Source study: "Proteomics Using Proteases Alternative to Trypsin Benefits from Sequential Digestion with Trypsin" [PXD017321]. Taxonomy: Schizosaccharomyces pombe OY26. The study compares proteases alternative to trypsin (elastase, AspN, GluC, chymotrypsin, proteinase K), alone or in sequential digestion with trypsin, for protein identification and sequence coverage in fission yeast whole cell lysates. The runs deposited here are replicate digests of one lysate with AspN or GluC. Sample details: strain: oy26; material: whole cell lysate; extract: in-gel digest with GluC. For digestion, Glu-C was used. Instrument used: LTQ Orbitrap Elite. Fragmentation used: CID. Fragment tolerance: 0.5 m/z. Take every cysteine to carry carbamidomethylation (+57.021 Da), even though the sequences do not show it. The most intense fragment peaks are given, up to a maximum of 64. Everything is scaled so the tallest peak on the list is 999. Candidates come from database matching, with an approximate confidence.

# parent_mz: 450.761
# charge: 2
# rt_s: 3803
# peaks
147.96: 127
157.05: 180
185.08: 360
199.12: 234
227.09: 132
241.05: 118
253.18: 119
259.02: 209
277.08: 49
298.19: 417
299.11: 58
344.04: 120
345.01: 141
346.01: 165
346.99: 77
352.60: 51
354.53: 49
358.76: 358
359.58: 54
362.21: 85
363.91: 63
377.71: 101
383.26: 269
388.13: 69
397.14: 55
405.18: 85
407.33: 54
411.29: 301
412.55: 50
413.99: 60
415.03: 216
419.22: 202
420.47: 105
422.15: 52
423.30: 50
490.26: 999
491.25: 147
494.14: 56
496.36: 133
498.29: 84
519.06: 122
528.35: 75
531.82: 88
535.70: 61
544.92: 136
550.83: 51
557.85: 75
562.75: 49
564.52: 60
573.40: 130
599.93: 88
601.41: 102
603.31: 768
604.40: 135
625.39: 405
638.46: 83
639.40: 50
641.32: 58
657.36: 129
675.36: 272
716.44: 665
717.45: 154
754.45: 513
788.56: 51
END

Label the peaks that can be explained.
y1 +E = 147.96, y3 +RD = 419.22, y4 +A = 490.26, y5 +I = 603.31, y6 +L = 716.44, y6++ = 358.76, b2 +AL = 185.08, b3 +L = 298.19, b4 +I = 411.29, b6 +AR = 638.46, a2 = 157.05, a4 = 383.26, y4 13C = 491.25, y5 13C = 604.40, y6 13C = 717.45

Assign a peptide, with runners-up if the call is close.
{"ALLIARDE": "99%"}

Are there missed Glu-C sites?
None were missed.